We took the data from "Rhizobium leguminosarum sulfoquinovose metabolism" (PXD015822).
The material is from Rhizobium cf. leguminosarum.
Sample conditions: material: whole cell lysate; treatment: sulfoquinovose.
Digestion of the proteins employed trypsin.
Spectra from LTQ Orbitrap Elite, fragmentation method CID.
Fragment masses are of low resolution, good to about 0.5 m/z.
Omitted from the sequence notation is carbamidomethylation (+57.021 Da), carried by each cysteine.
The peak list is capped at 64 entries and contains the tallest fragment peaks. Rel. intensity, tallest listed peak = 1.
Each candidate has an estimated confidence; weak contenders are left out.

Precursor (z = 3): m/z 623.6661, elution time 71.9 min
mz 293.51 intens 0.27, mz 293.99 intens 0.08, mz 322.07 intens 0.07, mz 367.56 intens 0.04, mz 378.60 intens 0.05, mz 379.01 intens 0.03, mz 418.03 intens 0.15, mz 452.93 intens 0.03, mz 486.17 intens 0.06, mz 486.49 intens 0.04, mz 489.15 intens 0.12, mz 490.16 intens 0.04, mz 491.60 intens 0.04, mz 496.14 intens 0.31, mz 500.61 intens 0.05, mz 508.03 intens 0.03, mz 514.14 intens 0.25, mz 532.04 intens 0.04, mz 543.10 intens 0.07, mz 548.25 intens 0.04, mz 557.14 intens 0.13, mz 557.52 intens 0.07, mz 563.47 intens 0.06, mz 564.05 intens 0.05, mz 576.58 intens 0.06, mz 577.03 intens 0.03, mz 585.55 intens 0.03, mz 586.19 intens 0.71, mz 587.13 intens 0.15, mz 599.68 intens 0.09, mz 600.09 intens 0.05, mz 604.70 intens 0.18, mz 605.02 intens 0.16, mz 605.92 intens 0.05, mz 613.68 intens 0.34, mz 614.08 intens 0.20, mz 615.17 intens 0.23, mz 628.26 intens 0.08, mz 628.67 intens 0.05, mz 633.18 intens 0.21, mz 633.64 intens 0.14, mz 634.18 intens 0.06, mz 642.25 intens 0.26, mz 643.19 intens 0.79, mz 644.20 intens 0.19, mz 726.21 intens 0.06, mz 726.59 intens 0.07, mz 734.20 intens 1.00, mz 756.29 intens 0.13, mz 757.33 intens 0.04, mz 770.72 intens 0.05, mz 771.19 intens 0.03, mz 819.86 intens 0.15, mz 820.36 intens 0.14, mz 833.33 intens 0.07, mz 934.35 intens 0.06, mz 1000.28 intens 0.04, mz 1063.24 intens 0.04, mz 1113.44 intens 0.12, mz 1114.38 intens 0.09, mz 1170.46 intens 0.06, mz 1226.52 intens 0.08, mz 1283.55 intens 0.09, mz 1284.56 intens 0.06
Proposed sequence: TEVSADHFLLLGPAGSVR - firm
Modified residues: none; Molecular formula: C83H133N23O26; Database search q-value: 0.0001; From protein: Electron transfer flavoprotein-ubiquinone oxidoreductase (HLI17_10095, A0A7Y2W510); Precursor neutral mass: 1867.976 Da; Order not shown by the fragments: T1-E2, S4-L9, G15-R18
Identified fragments: 293.51 is y6(2+), 322.07 is y7(2+), 378.60 is y8(2+), 418.03 is y4, 489.15 is y5, 490.16 is y5 isotope, 500.61 is b9(2+), 514.14 is y15(3+), 557.14 is b10(2+), 586.19 is y6, 587.13 is y6 isotope, 604.70 is b11-18(2+), 613.68 is b11(2+), 633.18 is b12-18(2+), 642.25 is b12(2+), 643.19 is y7, 644.20 is y7 isotope, 726.21 is b14(2+), 756.29 is y8, 757.33 is y8 isotope, 819.86 is y16(2+), 1000.28 is b9, 1113.44 is b10, 1114.38 is b10 isotope, 1226.52 is b11, 1283.55 is b12, 1284.56 is b12 isotope